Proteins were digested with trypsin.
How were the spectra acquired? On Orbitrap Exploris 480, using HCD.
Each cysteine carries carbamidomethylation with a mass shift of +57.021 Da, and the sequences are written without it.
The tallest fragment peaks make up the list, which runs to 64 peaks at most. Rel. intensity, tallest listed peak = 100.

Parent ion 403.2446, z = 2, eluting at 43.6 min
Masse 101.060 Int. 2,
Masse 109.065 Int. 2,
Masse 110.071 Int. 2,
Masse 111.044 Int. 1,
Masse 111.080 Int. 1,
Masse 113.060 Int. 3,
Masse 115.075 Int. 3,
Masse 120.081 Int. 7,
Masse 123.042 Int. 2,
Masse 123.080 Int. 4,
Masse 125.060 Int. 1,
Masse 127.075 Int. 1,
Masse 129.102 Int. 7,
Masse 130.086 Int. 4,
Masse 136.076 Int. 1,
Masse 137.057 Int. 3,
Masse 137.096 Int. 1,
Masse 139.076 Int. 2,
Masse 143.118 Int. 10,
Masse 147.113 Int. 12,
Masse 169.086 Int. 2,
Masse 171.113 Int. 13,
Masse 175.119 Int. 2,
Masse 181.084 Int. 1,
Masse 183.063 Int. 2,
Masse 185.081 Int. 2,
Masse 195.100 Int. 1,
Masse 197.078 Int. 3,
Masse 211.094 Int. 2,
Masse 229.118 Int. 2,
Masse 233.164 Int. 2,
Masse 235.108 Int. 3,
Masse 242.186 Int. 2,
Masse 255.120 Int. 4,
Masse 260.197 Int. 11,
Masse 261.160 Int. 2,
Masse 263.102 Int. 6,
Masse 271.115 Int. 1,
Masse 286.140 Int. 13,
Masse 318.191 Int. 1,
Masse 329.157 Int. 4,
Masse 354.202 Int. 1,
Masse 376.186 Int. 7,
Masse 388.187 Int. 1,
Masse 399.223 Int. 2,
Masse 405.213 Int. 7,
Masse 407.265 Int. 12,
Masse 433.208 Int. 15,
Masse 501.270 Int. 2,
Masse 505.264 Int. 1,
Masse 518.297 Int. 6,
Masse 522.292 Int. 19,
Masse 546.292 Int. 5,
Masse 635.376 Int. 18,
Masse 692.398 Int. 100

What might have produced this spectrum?
  LGIDFLK (99%)

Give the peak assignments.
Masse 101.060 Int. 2 [unknown],
Masse 109.065 Int. 2 [unknown],
Masse 110.071 Int. 2 [unknown],
Masse 111.044 Int. 1 [unknown],
Masse 111.080 Int. 1 [unknown],
Masse 113.060 Int. 3 [unknown],
Masse 115.075 Int. 3 [unknown],
Masse 120.081 Int. 7 [imm. F],
Masse 123.042 Int. 2 [unknown],
Masse 123.080 Int. 4 [unknown],
Masse 125.060 Int. 1 [unknown],
Masse 127.075 Int. 1 [unknown],
Masse 129.102 Int. 7 [y1-H2O],
Masse 130.086 Int. 4 [y1-NH3],
Masse 136.076 Int. 1 [unknown],
Masse 137.057 Int. 3 [unknown],
Masse 137.096 Int. 1 [unknown],
Masse 139.076 Int. 2 [unknown],
Masse 143.118 Int. 10 [a2],
Masse 147.113 Int. 12 [y1],
Masse 169.086 Int. 2 [unknown],
Masse 171.113 Int. 13 [b2],
Masse 175.119 Int. 2 [unknown],
Masse 181.084 Int. 1 [unknown],
Masse 183.063 Int. 2 [unknown],
Masse 185.081 Int. 2 [unknown],
Masse 195.100 Int. 1 [unknown],
Masse 197.078 Int. 3 [unknown],
Masse 211.094 Int. 2 [unknown],
Masse 229.118 Int. 2 [int(ID)],
Masse 233.164 Int. 2 [int(FL-CO)],
Masse 235.108 Int. 3 [int(DF-CO)],
Masse 242.186 Int. 2 [y2-H2O],
Masse 255.120 Int. 4 [unknown],
Masse 260.197 Int. 11 [y2],
Masse 261.160 Int. 2 [int(FL)],
Masse 263.102 Int. 6 [int(DF)],
Masse 271.115 Int. 1 [unknown],
Masse 286.140 Int. 13 [int(GID)],
Masse 318.191 Int. 1 [y5^2],
Masse 329.157 Int. 4 [unknown],
Masse 354.202 Int. 1 [unknown],
Masse 376.186 Int. 7 [int(IDF)],
Masse 388.187 Int. 1 [unknown],
Masse 399.223 Int. 2 [b4],
Masse 405.213 Int. 7 [unknown],
Masse 407.265 Int. 12 [y3],
Masse 433.208 Int. 15 [int(GIDF)],
Masse 501.270 Int. 2 [unknown],
Masse 505.264 Int. 1 [y4-NH3],
Masse 518.297 Int. 6 [a5],
Masse 522.292 Int. 19 [y4],
Masse 546.292 Int. 5 [b5],
Masse 635.376 Int. 18 [y5],
Masse 692.398 Int. 100 [y6]

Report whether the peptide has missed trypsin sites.
The peptide contains none.